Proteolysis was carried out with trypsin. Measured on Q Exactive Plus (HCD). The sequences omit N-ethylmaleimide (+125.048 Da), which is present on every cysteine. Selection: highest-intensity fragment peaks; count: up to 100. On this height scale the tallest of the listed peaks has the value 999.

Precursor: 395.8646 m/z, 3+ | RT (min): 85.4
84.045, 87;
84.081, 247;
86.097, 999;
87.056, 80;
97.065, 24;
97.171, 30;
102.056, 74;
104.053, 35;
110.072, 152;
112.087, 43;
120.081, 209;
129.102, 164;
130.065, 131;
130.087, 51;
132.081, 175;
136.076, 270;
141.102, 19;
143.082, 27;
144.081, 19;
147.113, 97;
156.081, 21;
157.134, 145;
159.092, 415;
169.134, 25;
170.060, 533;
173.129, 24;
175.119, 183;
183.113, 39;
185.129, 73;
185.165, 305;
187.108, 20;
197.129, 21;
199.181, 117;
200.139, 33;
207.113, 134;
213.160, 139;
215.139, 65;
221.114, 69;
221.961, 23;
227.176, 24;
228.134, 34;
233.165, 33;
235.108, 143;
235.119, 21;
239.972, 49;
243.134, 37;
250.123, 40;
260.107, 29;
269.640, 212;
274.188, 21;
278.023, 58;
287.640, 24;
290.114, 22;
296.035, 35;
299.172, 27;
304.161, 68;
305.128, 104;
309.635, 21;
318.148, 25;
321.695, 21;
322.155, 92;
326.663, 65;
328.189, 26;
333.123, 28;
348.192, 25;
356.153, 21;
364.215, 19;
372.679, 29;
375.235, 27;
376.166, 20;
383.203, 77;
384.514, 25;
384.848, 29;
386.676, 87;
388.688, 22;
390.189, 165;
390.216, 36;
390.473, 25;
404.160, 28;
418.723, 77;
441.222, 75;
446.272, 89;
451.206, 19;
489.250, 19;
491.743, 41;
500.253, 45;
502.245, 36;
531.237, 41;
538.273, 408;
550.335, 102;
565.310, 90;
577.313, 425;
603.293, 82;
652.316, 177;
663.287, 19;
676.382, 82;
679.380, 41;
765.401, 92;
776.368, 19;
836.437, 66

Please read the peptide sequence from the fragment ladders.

A precursor at m/z 395.8646 with charge 3+ means a neutral mass of 1184.572 Da.

From the C-terminus, the y series, with water plus one proton (19.018) as its origin:
y1 175.119: +156.101 = R
y2 304.161: +129.042 = E
y3 441.222: +137.061 = H
y4 538.273: +97.051 = P
y5 652.316: +114.043 = N
y6 765.401: +113.085 = L/I
y7 836.437: +71.036 = A
The last y ion falls 349.14 short of MH+, which corresponds to maybe W + Y; order not shown

Reading, N- to C-terminus: <349.14>ALNPHER (unresolved stretches are given as masses). Mass does not tell L from I, so L stands for either.

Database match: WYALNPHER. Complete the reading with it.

The gap of 349.14 is WY, calculated 349.143.
Total: 1184.573 Da calculated, 1184.572 Da from the precursor.

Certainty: secure
Peak assignments: y1 (175.12) | y2 (304.16) | y3 (441.22) | y3 2+ (221.11) | y4 (538.27) | y4 2+ (269.64) | y5 (652.32) | y5 2+ (326.66) | y6 (765.40) | y6 2+ (383.20) | y7 (836.44) | y7 2+ (418.72) | y8 2+ (500.25) | y5-NH3 2+ (318.15) | y8-NH3 2+ (491.74) | a2 (322.16) | parent-NH3 3+ (390.19) | AL-CO internal (157.13) | AL internal (185.13) | LN-CO internal (200.14) | YA-CO internal (207.11) | LN internal (228.13) | YA internal (235.11) | PH internal (235.12) | ALN internal (299.17) | YAL internal (348.19) | E-H2O immonium (84.05) | L/I immonium (86.10) | N immonium (87.06) | E immonium (102.06) | H immonium (110.07) | R-NH3 immonium (112.09) | Y immonium (136.08) | W immonium (159.09)
Likely interfering peptide: IVMALSR, charge 2, m/z 395.24; its peaks: b2 (213.16) | y3 (375.24) | y4 (446.27) | y5 (577.31) | y6 (676.38)